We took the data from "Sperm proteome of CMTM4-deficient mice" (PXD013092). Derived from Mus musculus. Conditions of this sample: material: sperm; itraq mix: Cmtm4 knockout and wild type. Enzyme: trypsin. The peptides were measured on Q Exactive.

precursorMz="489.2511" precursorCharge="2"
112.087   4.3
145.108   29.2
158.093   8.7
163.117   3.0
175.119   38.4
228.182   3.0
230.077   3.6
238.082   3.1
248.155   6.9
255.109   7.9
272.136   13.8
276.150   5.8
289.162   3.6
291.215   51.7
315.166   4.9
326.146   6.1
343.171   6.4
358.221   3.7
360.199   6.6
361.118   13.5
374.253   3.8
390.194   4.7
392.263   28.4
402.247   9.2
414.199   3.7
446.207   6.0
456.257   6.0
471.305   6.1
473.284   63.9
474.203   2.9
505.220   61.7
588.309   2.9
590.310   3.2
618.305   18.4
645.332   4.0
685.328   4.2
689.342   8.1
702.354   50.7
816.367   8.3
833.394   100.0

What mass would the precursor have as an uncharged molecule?
By the relation M = (m/z − 1.00728) × 2, M is 976.488 Da.

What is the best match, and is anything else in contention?
(+144.10)-MGGDIANR - 99%

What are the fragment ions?
473.284 [y4]; 505.220 [b4]; 702.354 [y7]; 175.119 [y1]; 145.108 [whole tag]; 618.305 [b5]; 272.136 [y2-17]; 158.093 [y1-17]; 689.342 [b6]; 248.155 [a1]; 360.199 [y3]; 343.171 [y3-17]; 456.257 [y4-17]; 276.150 [b1]; 390.194 [b3]; 112.087 [imm(R-17)]; 685.328 [y7-17]; 645.332 [y6]; 414.199 [DIAN internal]; 289.162 [y2]; 230.077 [GGD internal]; 590.310 [a5]; 588.309 [y5]

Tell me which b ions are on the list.
b1, b3, b4, b5 and b6.